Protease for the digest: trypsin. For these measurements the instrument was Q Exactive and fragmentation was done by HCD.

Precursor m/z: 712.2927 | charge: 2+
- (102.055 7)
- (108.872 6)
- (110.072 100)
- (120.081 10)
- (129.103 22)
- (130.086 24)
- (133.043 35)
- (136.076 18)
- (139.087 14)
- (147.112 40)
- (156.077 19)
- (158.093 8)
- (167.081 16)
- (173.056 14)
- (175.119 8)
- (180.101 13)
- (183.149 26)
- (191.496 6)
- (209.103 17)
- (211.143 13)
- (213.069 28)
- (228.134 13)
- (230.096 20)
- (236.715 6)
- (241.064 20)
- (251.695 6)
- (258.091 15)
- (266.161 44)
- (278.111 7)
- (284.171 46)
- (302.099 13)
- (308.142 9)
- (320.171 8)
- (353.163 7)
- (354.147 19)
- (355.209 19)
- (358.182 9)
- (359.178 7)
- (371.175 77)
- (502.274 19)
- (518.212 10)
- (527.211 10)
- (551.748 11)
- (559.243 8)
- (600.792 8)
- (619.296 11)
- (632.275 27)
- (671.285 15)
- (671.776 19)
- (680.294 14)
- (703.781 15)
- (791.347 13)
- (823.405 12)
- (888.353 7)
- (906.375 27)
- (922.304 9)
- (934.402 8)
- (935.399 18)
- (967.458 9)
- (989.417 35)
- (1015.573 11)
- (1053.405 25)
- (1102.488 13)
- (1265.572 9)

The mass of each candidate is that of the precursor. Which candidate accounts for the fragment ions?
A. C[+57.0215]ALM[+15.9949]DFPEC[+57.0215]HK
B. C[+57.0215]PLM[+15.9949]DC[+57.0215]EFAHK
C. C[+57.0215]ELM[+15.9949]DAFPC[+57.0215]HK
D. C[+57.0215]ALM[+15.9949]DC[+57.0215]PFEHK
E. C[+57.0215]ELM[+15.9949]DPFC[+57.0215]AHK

Best fit: B
b and y ions matched in the spectrum: 3 for A, 13 for B, 3 for C, 3 for D and 4 for E.

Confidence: confident
Peak assignments:
147.112: y1
284.171: y2
355.209: y3
502.274: y4
791.347: y6
906.375: y7
1053.405: y8
527.211: y8^2+
632.275: y10^2+
258.091: b2
371.175: b3
518.212: b4
922.304: b7
129.103: y1-H2O
130.086: y1-NH3
266.161: y2-H2O
888.353: y7-H2O
989.417: y8-CH4SO
1102.488: y9-CH4SO
353.163: b3-H2O
133.043: a1
230.096: a2
680.294: precursor-CH4SO^2+
703.781: precursor-NH3^2+
183.149: internal PL-CO
209.103: internal AH
211.143: internal PL
102.055: immonium E
110.072: immonium H
120.081: immonium F